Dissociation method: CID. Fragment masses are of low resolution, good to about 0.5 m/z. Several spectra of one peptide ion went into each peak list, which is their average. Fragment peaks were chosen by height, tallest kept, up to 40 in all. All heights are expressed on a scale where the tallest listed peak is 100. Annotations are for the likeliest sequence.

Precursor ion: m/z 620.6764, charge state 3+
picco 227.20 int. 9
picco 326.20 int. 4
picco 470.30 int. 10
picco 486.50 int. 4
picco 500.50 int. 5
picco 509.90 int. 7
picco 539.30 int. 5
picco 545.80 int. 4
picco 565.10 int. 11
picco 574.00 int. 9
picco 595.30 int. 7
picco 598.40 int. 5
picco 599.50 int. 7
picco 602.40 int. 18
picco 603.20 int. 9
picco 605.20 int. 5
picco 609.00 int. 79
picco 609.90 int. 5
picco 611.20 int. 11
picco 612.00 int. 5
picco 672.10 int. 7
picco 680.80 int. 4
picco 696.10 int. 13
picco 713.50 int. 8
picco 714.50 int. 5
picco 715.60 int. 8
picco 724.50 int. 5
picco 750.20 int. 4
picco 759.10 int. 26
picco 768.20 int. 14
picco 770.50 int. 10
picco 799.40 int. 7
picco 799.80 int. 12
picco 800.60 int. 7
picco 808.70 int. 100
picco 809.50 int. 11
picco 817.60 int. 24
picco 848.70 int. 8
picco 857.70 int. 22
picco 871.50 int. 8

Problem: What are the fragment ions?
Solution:
- b2, 227.20
- b3, 326.20
- y4, 470.30
- b9-H2O^2+, 486.50
- y9^2+, 509.90
- b10^2+, 545.80
- y10^2+, 574.00
- y5, 599.50
- y12^2+, 680.80
- b13^2+, 696.10
- y6, 713.50
- b7, 714.50
- y13-H2O^2+, 715.60
- y13^2+, 724.50
- y14-H2O^2+, 759.10
- y14^2+, 768.20
- y7, 770.50
- y15-H2O^2+, 808.70
- y15^2+, 817.60
- b16^2+, 857.70
- y8, 871.50

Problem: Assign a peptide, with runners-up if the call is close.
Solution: ILVSSLTQM(ox)TGNEPLLK [secure, 99%]